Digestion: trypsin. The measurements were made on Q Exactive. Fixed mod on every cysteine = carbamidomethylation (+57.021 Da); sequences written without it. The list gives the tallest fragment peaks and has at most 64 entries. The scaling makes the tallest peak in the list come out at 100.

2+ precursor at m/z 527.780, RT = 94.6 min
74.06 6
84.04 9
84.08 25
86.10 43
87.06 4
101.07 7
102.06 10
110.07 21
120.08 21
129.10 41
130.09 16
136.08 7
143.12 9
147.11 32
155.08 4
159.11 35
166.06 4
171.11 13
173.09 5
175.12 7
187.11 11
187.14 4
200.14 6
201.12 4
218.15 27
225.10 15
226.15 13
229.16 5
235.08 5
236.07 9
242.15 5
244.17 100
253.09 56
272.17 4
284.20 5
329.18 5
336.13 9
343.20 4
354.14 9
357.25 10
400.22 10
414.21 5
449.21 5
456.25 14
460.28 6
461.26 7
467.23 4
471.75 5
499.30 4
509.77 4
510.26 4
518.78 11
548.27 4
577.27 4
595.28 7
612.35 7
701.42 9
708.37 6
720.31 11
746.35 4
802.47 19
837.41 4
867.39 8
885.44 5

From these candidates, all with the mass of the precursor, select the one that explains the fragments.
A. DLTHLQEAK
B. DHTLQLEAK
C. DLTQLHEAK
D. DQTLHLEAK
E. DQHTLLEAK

Answer: B
The matched b and y ions number 5 for A, 11 for B, 4 for C, 6 for D and 6 for E.

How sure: 99%
Peaks accounted for: immonium T (74.06), immonium E-H2O (84.04), immonium K-NH3 (84.08), immonium L/I (86.10), immonium Q (101.07), immonium E (102.06), immonium H (110.07), y1-H2O (129.10), y1-NH3 (130.09), y1 (147.11), y2-H2O (200.14), y2-NH3 (201.12), y2 (218.15), a2 (225.10), b2-H2O (235.08), internal LQ (242.15), b2 (253.09), y3-H2O (329.18), b3-H2O (336.13), internal TLQ (343.20), b3 (354.14), b4-H2O (449.21), y4 (460.28), y8-H2O++ (461.26), b4 (467.23), parent-H2O++ (518.78), b5-H2O (577.27), b5 (595.28), y6 (701.42), b6 (708.37), y7 (802.47), b7 (837.41)